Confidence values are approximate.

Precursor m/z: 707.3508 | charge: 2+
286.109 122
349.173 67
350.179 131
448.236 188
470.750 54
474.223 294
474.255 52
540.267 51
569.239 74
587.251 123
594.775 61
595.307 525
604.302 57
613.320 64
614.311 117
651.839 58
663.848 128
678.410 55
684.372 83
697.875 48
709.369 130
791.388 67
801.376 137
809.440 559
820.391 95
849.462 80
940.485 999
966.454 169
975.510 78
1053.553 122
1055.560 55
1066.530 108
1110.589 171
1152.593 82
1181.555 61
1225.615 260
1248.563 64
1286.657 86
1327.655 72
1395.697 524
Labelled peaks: 286.109 -> b3-H2O, 349.173 -> y3, 448.236 -> y4, 470.750 -> y7^2+, 474.223 -> b5, 587.251 -> b6-H2O, 595.307 -> y5, 604.302 -> y10-H2O^2+, 613.320 -> y10^2+, 801.376 -> b7-H2O, 809.440 -> y6, 940.485 -> y7, 966.454 -> b8, 1053.553 -> y8, 1110.589 -> y9, 1225.615 -> y10
Match: STDGLMK(hib)FVDSK [strong]
PTMs: hydroxyisobutyrylation on K7
Elemental formula: C61H100N14O22S
Precursor error: +0.9 ppm
Bonds covered: 8 of 11
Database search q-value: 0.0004
Taxon: Mus musculus
Peptide ends: one end was not made by the enzyme

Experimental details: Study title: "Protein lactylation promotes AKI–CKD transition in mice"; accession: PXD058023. The analysed material came from Mus musculus. Recorded for this sample: material: kidney. Protein digestion was performed with trypsin. The spectra were recorded on timsTOF Pro. The software merged each recognised isotope cluster into one peak at charge 1.